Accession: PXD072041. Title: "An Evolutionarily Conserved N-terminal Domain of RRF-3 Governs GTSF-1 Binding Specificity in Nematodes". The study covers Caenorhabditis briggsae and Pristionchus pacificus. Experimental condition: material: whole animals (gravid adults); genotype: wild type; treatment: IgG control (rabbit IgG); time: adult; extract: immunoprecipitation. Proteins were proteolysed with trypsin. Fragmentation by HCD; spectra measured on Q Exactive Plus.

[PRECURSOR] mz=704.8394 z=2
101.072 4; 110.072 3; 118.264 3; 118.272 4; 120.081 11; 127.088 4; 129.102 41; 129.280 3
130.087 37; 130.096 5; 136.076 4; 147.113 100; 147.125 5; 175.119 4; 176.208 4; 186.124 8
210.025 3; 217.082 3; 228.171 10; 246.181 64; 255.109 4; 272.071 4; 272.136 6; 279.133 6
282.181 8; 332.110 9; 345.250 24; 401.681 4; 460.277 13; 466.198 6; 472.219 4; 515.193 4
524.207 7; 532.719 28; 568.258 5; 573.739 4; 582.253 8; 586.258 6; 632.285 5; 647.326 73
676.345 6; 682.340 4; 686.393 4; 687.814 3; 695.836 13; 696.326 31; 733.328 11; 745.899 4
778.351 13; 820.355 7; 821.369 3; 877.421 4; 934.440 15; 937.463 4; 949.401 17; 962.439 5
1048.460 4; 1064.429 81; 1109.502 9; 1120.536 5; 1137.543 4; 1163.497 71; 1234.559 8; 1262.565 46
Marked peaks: 147.113 [y1 +K] | 246.181 [y2 +V] | 345.250 [y3 +V] | 460.277 [y4 +D] | 676.345 [y6 +SE] | 937.463 [y8 +NF] | 1137.543 [y10 +EA] | 647.326 [y11^2+ +R] | 272.136 [b2 +DR] | 472.219 [b4 +EA] | 586.258 [b5 +N] | 733.328 [b6 +F] | 820.355 [b7 +S] | 949.401 [b8 +E] | 1064.429 [b9 +D] | 532.719 [b9^2+] | 1163.497 [b10 +V] | 582.253 [b10^2+] | 1262.565 [b11 +V] | 129.102 [y1-H2O] | 130.087 [y1-NH3] | 228.171 [y2-H2O] | 255.109 [b2-NH3] | 401.681 [b7-H2O^2+] | 466.198 [b8-H2O^2+] | 524.207 [b9-NH3^2+] | 573.739 [b10-NH3^2+] | 695.836 [prec-H2O^2+] | 696.326 [prec-NH3^2+] | 217.082 [SE internal] | 332.110 [SED internal] | 120.081 [imm. F]
Ranked matches:
#1 DREANFSEDVVK	very high
Elemental formula: C59H93N17O23; Calculated mass: 1407.6630 Da; Error: +0.9 ppm; Bonds covered: 10 of 11; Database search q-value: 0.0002; Protein match: Vgln-1 (WBGene00273756, A0A2A6B6I8); Position in protein: 692-703; Species: Pristionchus pacificus; Precursor neutral mass: 1407.664 Da